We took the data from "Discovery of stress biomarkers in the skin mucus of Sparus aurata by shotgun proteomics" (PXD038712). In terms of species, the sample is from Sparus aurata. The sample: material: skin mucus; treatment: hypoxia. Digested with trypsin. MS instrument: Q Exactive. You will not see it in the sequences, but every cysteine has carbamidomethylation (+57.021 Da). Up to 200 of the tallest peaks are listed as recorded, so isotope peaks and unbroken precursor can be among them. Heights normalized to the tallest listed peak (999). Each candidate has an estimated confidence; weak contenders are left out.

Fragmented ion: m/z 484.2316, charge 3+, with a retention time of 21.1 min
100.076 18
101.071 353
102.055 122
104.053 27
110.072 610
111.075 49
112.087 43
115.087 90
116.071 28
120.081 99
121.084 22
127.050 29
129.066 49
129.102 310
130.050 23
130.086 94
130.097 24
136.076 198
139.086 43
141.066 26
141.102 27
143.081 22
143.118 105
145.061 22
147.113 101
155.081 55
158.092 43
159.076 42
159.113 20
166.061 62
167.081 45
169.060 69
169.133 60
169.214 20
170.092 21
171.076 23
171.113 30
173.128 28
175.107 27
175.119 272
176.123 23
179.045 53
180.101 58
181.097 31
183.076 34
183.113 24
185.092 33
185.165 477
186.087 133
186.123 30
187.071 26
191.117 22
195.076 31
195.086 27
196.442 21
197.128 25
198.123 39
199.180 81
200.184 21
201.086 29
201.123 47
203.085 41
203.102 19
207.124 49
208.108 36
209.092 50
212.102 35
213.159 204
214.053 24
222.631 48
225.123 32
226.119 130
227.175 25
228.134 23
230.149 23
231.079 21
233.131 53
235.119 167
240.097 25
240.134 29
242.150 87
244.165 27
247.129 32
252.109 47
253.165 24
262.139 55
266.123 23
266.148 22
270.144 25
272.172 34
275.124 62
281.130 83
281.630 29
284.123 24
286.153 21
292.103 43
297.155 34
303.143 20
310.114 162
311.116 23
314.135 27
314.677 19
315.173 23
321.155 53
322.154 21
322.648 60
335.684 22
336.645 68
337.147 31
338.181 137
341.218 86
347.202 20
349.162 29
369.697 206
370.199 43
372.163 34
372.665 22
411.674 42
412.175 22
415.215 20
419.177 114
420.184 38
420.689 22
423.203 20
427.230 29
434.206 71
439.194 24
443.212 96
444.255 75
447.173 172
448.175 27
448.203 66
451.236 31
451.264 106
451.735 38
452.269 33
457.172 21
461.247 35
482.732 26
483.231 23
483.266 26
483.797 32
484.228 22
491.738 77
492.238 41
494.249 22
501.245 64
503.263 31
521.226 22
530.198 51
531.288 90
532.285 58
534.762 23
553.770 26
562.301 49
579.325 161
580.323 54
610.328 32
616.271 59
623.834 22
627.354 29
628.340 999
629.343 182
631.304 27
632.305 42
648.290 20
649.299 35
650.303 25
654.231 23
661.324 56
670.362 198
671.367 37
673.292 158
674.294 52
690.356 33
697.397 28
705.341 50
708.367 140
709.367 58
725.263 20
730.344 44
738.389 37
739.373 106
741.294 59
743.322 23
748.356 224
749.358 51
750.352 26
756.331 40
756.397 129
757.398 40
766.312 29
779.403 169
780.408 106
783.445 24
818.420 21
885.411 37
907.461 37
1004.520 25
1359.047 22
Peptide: DGHHPQAEQIYR
Confidence in the match: confident, 99%
Other contenders: none
Theoretical neutral mass: 1449.6749 Da | Precursor mass error: -1.3 ppm | Share of listed intensity explained: 29% | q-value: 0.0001 | Protein: Plectin b (LOC115567390, A0A671WSJ2) | Protein positions: 513-524 | Neutral mass: 1449.673 Da
Peaks accounted for: y1 +R at 175.119, y2 +Y at 338.181, y3 +I at 451.264, y4 +Q at 579.325, y5 +E at 708.367, y6 +A at 779.403, y7 +Q at 907.461, y8 +P at 1004.520, b3 +DGH at 310.114, b4 +H at 447.173, b6++ +PQ at 336.645, b7 +A at 743.322, b7++ at 372.163, y1-NH3 at 158.092, y2-NH3 at 321.155, y4-NH3 at 562.301, y5-H2O at 690.356, y8-NH3++ at 494.249, y10-NH3++ at 631.304, b3-H2O at 292.103, a2 at 145.061, a4 at 419.177, precursor+++ at 484.228, int PQA at 297.155, imm. Q at 101.071, imm. E at 102.055, imm. H at 110.072, imm. R-NH3 at 112.087, imm. Y at 136.076, imm. H M+1 at 111.075, y1 M+1 at 176.123, b3 M+1 at 311.116, b6++ M+1 at 337.147, b7++ M+1 at 372.665, a4 M+1 at 420.184, b4 M+1 at 448.175, y3 M+1 at 452.269, y4 M+1 at 580.323, y5 M+1 at 709.367, y6 M+1 at 780.408